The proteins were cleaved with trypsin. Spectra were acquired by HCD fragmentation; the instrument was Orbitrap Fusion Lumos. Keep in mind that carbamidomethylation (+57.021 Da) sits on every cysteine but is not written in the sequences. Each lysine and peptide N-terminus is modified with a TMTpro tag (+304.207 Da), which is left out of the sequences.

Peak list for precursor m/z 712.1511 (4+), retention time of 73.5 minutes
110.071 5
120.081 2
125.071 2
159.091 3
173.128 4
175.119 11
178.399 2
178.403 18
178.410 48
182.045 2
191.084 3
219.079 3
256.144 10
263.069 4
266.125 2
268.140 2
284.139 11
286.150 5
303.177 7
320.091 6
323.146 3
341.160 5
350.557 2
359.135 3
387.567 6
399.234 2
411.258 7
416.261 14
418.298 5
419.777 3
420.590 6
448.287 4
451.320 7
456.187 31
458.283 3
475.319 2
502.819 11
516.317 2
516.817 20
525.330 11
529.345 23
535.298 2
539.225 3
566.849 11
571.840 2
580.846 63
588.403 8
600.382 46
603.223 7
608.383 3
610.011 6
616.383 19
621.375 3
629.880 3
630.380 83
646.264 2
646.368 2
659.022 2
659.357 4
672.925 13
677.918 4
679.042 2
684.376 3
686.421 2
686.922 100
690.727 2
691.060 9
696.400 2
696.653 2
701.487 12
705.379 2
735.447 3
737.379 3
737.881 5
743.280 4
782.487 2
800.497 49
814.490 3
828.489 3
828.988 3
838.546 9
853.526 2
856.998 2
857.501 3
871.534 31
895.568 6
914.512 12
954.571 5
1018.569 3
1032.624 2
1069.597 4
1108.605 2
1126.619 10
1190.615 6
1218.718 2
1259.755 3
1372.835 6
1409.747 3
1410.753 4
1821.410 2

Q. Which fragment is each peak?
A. 175.119 = y1, 303.177 = y2, 416.261 = y3, 529.345 = y4, 600.382 = y5, 800.497 = y7, 871.534 = y8, 1018.569 = y9, 1190.615 = y11, 737.379 = y13²⁺, 418.298 = b1, 475.319 = b2, 588.403 = b3, 701.487 = b4, 838.546 = b5, 419.777 = b5²⁺, 895.568 = b6, 448.287 = b6²⁺, 1032.624 = b7, 516.817 = b7²⁺, 580.846 = b8²⁺, 387.567 = b8³⁺, 1259.755 = b9, 630.380 = b9²⁺, 420.590 = b9³⁺, 1372.835 = b10, 686.922 = b10²⁺, 458.283 = b10³⁺, 735.447 = b11²⁺, 828.489 = b12²⁺, 856.998 = b13²⁺, 914.512 = b14²⁺, 610.011 = b14³⁺, 659.022 = b15³⁺, 286.150 = y2-NH3, 399.234 = y3-NH3, 782.487 = y7-H2O, 853.526 = y8-H2O, 954.571 = y9-CH4SO, 1069.597 = y10-CH4SO, 1126.619 = y11-CH4SO, 1409.747 = y13-CH4SO, 705.379 = y13-CH4SO²⁺, 571.840 = b8-H2O²⁺, 621.375 = b9-H2O²⁺, 677.918 = b10-H2O²⁺, 191.084 = M[Oxidation]A-CO internal, 219.079 = M[Oxidation]A internal, 256.144 = PW-CO internal, 263.069 = DM[Oxidation] internal, 266.125 = HQ internal, 284.139 = PW internal, 320.091 = GDM[Oxidation] internal, 323.146 = GHQ internal, 341.160 = PWG internal, 359.135 = WGD internal, 456.187 = PWGD internal, 603.223 = PWGDM[Oxidation] internal, 110.071 = imm H, 159.091 = imm W, 659.357 = b15³⁺ 13C, 737.881 = y13²⁺ 13C, 828.988 = b12²⁺ 13C, 857.501 = b13²⁺ 13C, 1410.753 = y13-CH4SO 13C

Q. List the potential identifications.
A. IGLIHGHQVIPWGDM[Oxidation]ASLALLQR
P(correct): 0.99